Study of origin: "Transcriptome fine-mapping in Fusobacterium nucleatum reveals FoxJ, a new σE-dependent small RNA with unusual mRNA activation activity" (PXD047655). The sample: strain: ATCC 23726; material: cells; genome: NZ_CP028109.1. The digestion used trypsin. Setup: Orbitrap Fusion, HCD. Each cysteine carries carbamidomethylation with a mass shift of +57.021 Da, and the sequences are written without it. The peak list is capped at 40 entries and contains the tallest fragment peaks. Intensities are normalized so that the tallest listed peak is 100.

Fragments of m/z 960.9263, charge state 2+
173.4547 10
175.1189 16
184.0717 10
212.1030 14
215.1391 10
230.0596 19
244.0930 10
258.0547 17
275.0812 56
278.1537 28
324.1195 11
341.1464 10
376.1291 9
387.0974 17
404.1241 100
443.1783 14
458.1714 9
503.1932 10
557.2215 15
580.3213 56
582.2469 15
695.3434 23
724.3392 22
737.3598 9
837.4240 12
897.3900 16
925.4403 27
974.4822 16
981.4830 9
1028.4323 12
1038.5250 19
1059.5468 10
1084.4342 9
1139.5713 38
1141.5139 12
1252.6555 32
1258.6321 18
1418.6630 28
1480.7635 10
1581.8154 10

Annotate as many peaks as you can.
404.1241 b3
275.0812 b2
1418.6630 y13
278.1537 y2
724.3392 y6
1258.6321 y12
258.0547 b2-NH3
387.0974 b3-NH3
974.4822 y8
837.4240 y7
503.1932 b4
244.0930 internal-NE
1084.4342 b10
376.1291 a3

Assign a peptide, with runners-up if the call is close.
#1 CNEVCGGGLHISDMIMK (0.99)

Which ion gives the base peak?
The peak at m/z 404.1241 is the ion b3, which here means the first 3 residues (CNE), charge 1+.

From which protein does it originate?
Putative iron-sulfur cluster-binding protein (HMPREF0397_1653, D5REL8), residues 371 to 387.